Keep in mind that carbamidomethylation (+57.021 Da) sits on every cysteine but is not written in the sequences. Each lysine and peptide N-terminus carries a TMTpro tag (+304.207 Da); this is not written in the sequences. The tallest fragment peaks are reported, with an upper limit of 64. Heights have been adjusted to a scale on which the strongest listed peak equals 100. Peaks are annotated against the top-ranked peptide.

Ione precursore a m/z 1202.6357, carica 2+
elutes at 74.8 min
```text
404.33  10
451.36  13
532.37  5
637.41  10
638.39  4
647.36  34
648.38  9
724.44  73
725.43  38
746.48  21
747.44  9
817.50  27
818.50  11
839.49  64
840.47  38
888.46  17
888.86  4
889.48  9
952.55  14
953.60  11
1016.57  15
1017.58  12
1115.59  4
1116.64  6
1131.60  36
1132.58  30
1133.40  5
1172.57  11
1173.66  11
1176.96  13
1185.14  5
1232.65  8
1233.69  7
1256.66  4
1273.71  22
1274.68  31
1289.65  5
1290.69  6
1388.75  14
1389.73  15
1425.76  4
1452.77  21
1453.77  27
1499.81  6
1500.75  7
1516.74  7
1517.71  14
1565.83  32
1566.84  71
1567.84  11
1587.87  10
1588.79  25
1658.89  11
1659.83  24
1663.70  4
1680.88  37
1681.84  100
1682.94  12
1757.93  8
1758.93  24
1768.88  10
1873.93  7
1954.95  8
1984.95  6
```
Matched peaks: 451.36 [y1], 637.41 [y2], 724.44 [y3], 839.49 [y4], 952.55 [y5], 1115.59 [y6], 1172.57 [y7], 1273.71 [y8], 1388.75 [y9], 1516.74 [y10], 1587.87 [y11], 1658.89 [y12], 1757.93 [y13], 404.33 [b1], 532.37 [b2], 647.36 [b3], 746.48 [b4], 817.50 [b5], 888.46 [b6], 1016.57 [b7], 1131.60 [b8], 1232.65 [b9], 1289.65 [b10], 1452.77 [b11], 1565.83 [b12], 1680.88 [b13], 1256.66 [y8-NH3], 1499.81 [y10-NH3], 1663.70 [b13-NH3], 638.39 [y2 isotope], 648.38 [b3 isotope], 725.43 [y3 isotope], 747.44 [b4 isotope], 818.50 [b5 isotope], 840.47 [y4 isotope], 953.60 [y5 isotope], 1017.58 [b7 isotope], 1132.58 [b8 isotope], 1233.69 [b9 isotope]
Possible sequences:
- VQDVAAQDTGYIN(deam)SWK (prob. 99%)
Calculated monoisotopic mass: 2403.2567 Da
Cleavages seen: 15 of 15
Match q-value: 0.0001
Order not fixed by the main ion series: none

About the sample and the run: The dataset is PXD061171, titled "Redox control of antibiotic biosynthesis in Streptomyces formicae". Source species: Streptomyces formicae. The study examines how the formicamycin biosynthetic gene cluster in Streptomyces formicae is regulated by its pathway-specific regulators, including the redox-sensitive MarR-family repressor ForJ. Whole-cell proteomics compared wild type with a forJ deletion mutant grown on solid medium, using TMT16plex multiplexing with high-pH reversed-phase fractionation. Conditions of this sample: material: whole-cell biomass; medium: SFM agar; time: 5 days growth. Enzyme used for proteolysis: trypsin. Acquired on Orbitrap Eclipse with CID. Low-resolution MS/MS; allow 0.5 m/z on fragment masses.